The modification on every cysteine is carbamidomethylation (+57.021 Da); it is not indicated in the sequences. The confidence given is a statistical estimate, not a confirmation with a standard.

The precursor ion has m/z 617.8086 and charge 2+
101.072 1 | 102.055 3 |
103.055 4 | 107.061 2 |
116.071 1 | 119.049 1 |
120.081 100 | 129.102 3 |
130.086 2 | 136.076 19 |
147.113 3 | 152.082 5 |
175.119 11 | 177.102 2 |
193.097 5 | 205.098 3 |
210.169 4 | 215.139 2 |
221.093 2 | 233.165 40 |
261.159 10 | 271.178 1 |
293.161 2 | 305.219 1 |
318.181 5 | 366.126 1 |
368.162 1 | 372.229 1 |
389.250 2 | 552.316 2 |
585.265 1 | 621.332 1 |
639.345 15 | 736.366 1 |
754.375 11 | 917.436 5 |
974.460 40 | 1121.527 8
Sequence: LFGYN(+0.98)SYTIR (confident)
Formula: C58H83N13O17
Calculated monoisotopic mass: 1233.6030 Da
Mass error: -0.3 ppm
Matched intensity: 89%
Bond coverage: 8 of 9
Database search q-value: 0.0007
Protein match: DUF541 domain-containing protein (H16_A2977, Q0K7G8)
Fragment assignments: 120.081 immonium F; 974.460 y8; 233.165 a2; 136.076 immonium Y; 639.345 y5; 175.119 y1; 754.375 y6; 261.159 b2; 1121.527 y9; 917.436 y7; 193.097 internal GY-CO; 318.181 b3; 205.098 internal FG; 177.102 internal FG-CO; 552.316 y4; 221.093 internal GY; 215.139 internal TI; 389.250 y3; 271.178 y2-NH3; 621.332 y5-H2O; 372.229 y3-NH3; 736.366 y6-H2O; 368.162 internal FGY

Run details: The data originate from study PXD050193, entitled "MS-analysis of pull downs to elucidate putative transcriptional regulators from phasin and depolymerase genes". Sample species: Cupriavidus necator H16. Experimental condition: strain: Re2058/pCB113 (derived from H16); material: promoter pull-down eluate from crude protein extract; medium: mineral salts medium with canola oil and urea; treatment: promoter DNA pull-down. Digestion: trypsin. Run on Q Exactive HF. Fragment peaks have been charge-reduced to 1+ wherever their charge could be determined.